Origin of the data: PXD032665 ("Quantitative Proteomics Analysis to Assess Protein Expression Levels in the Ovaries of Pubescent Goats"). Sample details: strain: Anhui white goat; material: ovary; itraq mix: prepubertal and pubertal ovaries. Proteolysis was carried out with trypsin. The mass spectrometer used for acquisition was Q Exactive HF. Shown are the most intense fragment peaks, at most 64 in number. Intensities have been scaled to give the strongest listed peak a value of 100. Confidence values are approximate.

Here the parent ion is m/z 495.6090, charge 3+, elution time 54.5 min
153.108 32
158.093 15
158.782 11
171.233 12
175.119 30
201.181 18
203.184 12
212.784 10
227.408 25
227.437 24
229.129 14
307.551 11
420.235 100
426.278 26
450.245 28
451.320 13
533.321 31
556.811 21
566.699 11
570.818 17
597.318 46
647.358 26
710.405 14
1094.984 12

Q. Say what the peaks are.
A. 175.119 y1, 450.245 y4, 597.318 y5, 710.405 y6, 420.235 b1, 533.321 b2, 647.358 b3, 158.093 y1-17, 229.129 y2-17

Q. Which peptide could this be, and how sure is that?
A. {"[iTRAQ8plex]-DLNQLFGFAR": "99%"}

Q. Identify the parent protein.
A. Dipeptidyl peptidase 2 (DPP7, A0A452F4B1), residues 259 to 268 (shared; other genes: 1).

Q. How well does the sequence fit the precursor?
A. Theory gives m/z 495.6103; the error is then -2.6 ppm.